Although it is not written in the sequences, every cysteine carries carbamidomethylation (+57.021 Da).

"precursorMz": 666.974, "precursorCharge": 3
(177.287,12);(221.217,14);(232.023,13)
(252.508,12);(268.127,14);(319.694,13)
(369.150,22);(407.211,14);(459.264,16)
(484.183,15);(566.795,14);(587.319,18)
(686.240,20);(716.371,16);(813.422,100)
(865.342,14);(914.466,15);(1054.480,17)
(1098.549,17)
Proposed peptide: GSDHSSDKSPSTPEQGVQR (fairly confident)
Modifications: none
Elemental formula: C79H127N27O34
Calculated mass: 1997.9039 Da
Intensity explained: 61%
Backbone bonds with an ion: 8 of 18
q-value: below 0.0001
Observed mass: 1997.900 Da
Interpreted peaks: {"459.264": "y4", "587.319": "y5", "716.371": "y6", "813.422": "y7", "407.211": "y7 2+", "914.466": "y8", "1098.549": "y10", "484.183": "b5", "686.240": "b7"}

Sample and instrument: The sample originates from Homo sapiens. Sample conditions: material: retinal pigment epithelium, organelle-enriched fraction; clinical group: early AMD (Minnesota Grading System stage 2). enzyme=trypsin. The measurements were made on Orbitrap Fusion Lumos.